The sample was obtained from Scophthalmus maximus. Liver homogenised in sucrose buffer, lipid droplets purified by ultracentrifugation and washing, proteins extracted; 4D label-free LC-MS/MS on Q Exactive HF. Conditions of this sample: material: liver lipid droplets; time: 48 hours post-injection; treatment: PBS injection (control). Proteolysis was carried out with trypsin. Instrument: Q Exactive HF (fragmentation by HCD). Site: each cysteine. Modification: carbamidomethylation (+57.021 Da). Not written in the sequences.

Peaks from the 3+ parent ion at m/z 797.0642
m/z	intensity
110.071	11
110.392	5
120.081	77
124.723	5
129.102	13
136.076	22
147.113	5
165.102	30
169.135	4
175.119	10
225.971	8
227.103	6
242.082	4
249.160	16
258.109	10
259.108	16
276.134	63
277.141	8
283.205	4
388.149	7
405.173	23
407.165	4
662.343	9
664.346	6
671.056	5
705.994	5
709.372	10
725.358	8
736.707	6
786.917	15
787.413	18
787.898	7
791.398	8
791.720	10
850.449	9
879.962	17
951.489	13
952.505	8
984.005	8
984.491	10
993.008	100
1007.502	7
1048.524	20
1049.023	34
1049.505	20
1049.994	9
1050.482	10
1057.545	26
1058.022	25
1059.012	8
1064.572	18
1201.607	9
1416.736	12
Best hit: FQEPESVGVSQHLTNTVFVDR
Assignment confidence: 90%
Matched intensity: 63%; Bond coverage: 9 of 20
Peak identities: 110.071 Imm-H; 120.081 Imm-F; 175.119 y1; 227.103 internal-EP; 258.109 internal-QE; 259.108 b2-17; 276.134 b2; 388.149 b3-17; 405.173 b3; 662.343 y18^3; 786.917 y14^2; 787.413 y14^2 M+1; 791.398 parent-17^3; 850.449 y7; 879.962 y16^2; 951.489 y8; 984.005 y18-18^2; 984.491 y18-17^2; 993.008 y18^2; 1048.524 y19-18^2; 1049.023 y19-17^2; 1064.572 y9; 1416.736 y12